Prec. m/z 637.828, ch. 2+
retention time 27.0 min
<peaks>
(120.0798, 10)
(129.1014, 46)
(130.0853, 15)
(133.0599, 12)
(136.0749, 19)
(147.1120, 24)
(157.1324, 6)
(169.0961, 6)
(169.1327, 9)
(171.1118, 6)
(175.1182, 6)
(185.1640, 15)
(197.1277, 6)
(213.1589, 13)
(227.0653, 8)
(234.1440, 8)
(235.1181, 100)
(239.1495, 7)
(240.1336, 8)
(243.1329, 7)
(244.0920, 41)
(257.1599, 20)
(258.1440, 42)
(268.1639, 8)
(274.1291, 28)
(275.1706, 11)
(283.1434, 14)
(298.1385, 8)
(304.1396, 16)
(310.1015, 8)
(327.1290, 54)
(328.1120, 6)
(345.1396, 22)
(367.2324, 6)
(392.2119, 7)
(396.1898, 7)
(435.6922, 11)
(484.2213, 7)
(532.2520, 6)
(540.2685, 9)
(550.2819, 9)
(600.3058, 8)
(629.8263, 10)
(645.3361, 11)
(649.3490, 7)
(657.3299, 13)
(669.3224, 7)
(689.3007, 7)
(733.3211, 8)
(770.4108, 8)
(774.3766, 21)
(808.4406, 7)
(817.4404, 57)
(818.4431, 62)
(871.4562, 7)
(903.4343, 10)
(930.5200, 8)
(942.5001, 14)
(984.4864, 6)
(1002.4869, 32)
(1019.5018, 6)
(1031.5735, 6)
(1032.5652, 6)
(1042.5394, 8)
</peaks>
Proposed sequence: DQTLPAVSASASK (prob. 99%)
Calculated mass: 1273.6514 Da
Bonds covered: 8 of 12
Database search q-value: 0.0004
From protein: non-reducing end alpha-L-arabinofuranosidase (Fjoh_1118, A5FKX4)
Neutral mass: 1273.641 Da
Residues whose order the peaks leave open: D1-Q2, P5-A6, S8-A9, S10-A11
Assignments: y9 817.4404, b3-H2O 327.1290, y1-H2O 129.1014, int(AVS) 258.1440, b2 244.0920, y1 147.1120, b3 345.1396, y1-NH3 130.0853, y6 550.2819, y2 234.1440, int(AVS-H2O) 240.1336, int(PAV) 268.1639, b2-NH3 227.0653, y10 930.5200, y4 392.2119, y7 649.3490, b3-NH3 328.1120, y11 1031.5735

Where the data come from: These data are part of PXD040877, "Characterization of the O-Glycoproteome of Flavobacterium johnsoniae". This sample is of Flavobacterium johnsoniae UW101 origin. Experimental condition: strain: UW101; material: soluble fraction; extract: SDS-PAGE gel bands, trypsin digest. Proteins were subjected to digestion with trypsin. Tandem mass spectra were obtained on Orbitrap Fusion Lumos.